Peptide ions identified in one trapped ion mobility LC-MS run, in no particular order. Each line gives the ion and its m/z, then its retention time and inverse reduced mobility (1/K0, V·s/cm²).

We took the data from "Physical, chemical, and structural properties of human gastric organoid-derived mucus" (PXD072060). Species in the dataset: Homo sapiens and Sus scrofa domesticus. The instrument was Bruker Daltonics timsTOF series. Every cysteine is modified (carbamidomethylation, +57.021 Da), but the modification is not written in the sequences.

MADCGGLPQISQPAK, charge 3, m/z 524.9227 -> 1/K0 0.786, RT 28.4 min
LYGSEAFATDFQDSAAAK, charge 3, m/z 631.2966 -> 1/K0 0.834, RT 39.6 min
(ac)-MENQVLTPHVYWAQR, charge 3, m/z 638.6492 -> 1/K0 0.842, RT 47.0 min
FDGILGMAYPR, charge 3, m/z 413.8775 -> 1/K0 0.725, RT 45.5 min
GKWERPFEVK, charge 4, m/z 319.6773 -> 1/K0 0.641, RT 22.8 min
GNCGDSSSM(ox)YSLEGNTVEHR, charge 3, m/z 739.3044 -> 1/K0 0.922, RT 20.6 min
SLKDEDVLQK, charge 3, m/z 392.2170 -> 1/K0 0.682, RT 17.4 min
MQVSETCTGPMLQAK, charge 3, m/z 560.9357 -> 1/K0 0.828, RT 28.4 min
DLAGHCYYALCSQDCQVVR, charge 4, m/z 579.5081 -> 1/K0 0.811, RT 34.9 min
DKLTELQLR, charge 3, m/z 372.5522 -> 1/K0 0.690, RT 26.1 min
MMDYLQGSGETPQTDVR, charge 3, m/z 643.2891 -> 1/K0 0.822, RT 32.1 min
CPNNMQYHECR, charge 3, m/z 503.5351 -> 1/K0 0.778, RT 9.8 min
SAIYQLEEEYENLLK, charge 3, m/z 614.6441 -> 1/K0 0.842, RT 64.5 min
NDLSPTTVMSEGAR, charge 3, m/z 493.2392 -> 1/K0 0.776, RT 29.1 min
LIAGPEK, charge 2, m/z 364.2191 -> 1/K0 0.689, RT 10.3 min
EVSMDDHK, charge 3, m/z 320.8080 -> 1/K0 0.662, RT 3.3 min
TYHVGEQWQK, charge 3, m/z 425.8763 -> 1/K0 0.707, RT 18.2 min
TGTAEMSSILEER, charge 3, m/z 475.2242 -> 1/K0 0.734, RT 33.5 min
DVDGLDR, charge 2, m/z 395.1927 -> 1/K0 0.734, RT 9.2 min
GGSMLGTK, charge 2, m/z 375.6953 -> 1/K0 0.700, RT 7.0 min
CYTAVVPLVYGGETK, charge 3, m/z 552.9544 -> 1/K0 0.840, RT 40.7 min
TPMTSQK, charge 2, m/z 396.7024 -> 1/K0 0.742, RT 2.3 min
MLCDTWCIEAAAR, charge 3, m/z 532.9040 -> 1/K0 0.774, RT 39.8 min
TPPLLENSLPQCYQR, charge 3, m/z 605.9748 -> 1/K0 0.818, RT 38.7 min
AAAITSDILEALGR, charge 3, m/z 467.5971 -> 1/K0 0.719, RT 56.5 min
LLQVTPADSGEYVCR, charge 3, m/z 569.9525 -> 1/K0 0.822, RT 33.1 min
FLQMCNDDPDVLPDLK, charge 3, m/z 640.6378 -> 1/K0 0.849, RT 49.2 min
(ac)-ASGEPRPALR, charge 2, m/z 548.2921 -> 1/K0 0.824, RT 24.2 min
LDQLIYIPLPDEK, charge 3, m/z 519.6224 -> 1/K0 0.821, RT 53.7 min
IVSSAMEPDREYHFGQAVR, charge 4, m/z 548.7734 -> 1/K0 0.832, RT 31.8 min
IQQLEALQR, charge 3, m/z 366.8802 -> 1/K0 0.665, RT 23.8 min
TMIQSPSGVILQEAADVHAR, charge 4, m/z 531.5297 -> 1/K0 0.789, RT 46.6 min
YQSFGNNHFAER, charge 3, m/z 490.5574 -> 1/K0 0.766, RT 20.6 min
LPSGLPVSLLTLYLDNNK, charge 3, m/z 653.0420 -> 1/K0 0.882, RT 73.4 min
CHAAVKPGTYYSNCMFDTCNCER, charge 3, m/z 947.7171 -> 1/K0 0.942, RT 30.9 min
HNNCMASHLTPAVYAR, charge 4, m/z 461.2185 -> 1/K0 0.770, RT 25.3 min